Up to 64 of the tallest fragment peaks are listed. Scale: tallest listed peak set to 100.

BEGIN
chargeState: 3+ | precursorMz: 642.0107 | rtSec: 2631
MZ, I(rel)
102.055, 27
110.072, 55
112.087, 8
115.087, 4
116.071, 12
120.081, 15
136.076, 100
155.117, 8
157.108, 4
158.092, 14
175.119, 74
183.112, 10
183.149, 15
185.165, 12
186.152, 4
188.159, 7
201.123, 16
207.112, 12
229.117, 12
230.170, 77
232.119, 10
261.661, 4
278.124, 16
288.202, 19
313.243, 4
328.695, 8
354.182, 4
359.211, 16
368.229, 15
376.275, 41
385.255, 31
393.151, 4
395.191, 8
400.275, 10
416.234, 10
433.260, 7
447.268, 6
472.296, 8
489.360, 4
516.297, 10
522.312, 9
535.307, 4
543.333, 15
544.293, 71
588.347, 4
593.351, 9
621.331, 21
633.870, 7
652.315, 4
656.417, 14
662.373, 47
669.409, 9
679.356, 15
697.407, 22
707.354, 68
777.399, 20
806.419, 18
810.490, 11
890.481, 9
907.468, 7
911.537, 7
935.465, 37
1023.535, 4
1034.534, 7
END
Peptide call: (+229.16)-EGQYVEVLDS(-18.01)AHPLR
Confidence in the match: 90%
Modifications: a TMT 6/10/11-plex tag on the N-terminus and dehydration on S10 | Elemental formula: C83[13C]4H135N22[15N]O26 | Calculated monoisotopic mass: 1923.0053 Da | Precursor error: +2.6 ppm | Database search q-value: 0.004 | Protein: Obscurin (Obscn, A2AAJ9) | Position in protein: 6574-6588 | Neutral mass: 1923.010 Da
Annotation: [(102.055, "imm(E)"), (110.072, "imm(H)"), (112.087, "imm(R-NH3)"), (136.076, "imm(Y)"), (157.108, "y1-H2O"), (158.092, "y1-NH3"), (175.119, "y1"), (201.123, "int VE-CO"), (229.117, "int VE"), (230.170, "intact tag"), (261.661, "y4^2"), (278.124, "int S(-18.01)AH"), (288.202, "y2"), (359.211, "b1"), (368.229, "y3-NH3"), (385.255, "y3"), (393.151, "int DS(-18.01)AH"), (416.234, "b2"), (516.297, "a3"), (522.312, "y4"), (544.293, "b3"), (593.351, "y5"), (662.373, "y6"), (679.356, "a4"), (707.354, "b4"), (777.399, "y7"), (806.419, "b5"), (890.481, "y8"), (907.468, "a6"), (935.465, "b6"), (1034.534, "b7")]

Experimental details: Sample from Mus musculus. The sample: strain: C57BL/6 background; material: tibialis anterior muscle; health: mixed: healthy and Duchenne muscular dystrophy models; multiplexed genotypes: wild type, mdx, mdx52 (3 mice each); fraction: IEF fraction 50. Cleavage enzyme: trypsin. Fragmentation by HCD; spectra measured on Q Exactive.